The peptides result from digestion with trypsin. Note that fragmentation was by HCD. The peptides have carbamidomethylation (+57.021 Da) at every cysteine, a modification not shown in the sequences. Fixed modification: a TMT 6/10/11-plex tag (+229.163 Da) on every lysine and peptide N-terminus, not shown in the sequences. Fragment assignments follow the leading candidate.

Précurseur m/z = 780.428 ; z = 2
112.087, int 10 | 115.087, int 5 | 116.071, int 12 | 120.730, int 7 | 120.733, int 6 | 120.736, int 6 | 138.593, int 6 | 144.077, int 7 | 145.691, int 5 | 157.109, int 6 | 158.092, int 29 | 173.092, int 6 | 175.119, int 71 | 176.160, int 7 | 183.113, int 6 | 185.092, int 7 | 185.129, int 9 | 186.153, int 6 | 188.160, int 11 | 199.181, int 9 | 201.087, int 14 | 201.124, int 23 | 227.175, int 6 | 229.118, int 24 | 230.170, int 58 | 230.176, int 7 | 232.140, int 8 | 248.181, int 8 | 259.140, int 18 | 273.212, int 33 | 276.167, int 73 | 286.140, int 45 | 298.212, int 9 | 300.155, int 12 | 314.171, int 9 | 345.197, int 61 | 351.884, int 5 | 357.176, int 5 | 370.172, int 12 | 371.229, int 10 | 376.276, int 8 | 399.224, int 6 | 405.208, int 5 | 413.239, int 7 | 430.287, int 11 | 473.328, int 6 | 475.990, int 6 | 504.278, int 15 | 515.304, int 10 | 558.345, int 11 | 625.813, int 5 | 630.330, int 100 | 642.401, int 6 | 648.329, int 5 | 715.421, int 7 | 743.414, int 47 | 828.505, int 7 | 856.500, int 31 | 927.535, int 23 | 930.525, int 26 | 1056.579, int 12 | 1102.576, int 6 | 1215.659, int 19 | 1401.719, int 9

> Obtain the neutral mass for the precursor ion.
1558.841 Da [(m/z − 1.00728) × 2].

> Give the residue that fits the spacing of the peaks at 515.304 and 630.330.
Between the peaks lies a gap of 115.026, matching aspartate (D), for which the residue mass is 115.027.

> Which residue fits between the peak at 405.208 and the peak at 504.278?
The separation is 99.070, consistent with valine (V) at residue mass 99.068.

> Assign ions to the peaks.
y(1): 175.12
y(2): 276.17
y(3): 405.21
y(4): 504.28
y(8): 930.53
y(10): 1102.58
y(11): 1215.66
b(1): 345.20
b(3): 515.30
b(4): 630.33
b(5): 743.41
b(6): 856.50
b(7): 927.54
b(8): 1056.58
y(1)-H2O: 157.11
y(1)-NH3: 158.09
y(2)-NH3: 259.14
a(2): 430.29
a(5): 715.42
a(6): 828.51
int(AE-CO): 173.09
int(LA): 185.13
int(LL-CO): 199.18
int(AE): 201.09
int(DL-CO): 201.12
int(LL): 227.18
int(DL): 229.12
int(LGD): 286.14
int(LLA): 298.21
int(AEV): 300.16
int(LAE): 314.17
int(LGDL): 399.22
int(DLLA): 413.24
R-NH3 immonium: 112.09
tag ion: 230.17

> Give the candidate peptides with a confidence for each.
DLGDLLAEVETR, almost certain